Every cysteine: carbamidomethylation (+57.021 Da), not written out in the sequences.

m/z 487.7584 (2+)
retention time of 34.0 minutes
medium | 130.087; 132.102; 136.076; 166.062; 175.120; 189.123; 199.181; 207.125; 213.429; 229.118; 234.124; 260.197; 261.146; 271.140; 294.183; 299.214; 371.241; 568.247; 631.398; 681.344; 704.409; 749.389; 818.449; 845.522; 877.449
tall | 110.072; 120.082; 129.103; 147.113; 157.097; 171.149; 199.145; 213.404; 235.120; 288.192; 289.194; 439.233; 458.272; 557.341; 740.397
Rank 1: PHFEGIFK
Est. probability: 0.98
Other contenders: none
PTMs: none
Chemical formula: C48H67N11O11
Theoretical neutral mass: 973.5022 Da
Precursor mass error: +0.1 ppm
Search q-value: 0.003
Source protein: Apolipoprotein A-Ib (apoa1b, A0A0R4IKF0)
Organism: Danio rerio
Precursor neutral mass: 973.502 Da
Matched peaks: 110.072 [immonium H] | 120.082 [immonium F] | 129.103 [y1-H2O+] | 130.087 [y1-NH3+] | 147.113 [y1+] | 207.125 [a2+] | 235.120 [b2+] | 294.183 [y2+] | 439.233 [y7++] | 568.247 [b5+] | 681.344 [b6+] | 740.397 [y6+] | 877.449 [y7+]

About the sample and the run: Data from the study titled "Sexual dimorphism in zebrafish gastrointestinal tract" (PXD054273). The material is from Danio rerio. Label-free proteomics of the zebrafish gastrointestinal tract to identify proteins underlying sexual dimorphism in digestion, absorption and drug metabolism. The sample: material: gastrointestinal tract. The enzyme used for digestion was trypsin. Fragmentation was carried out by HCD, with Q Exactive HF as the instrument.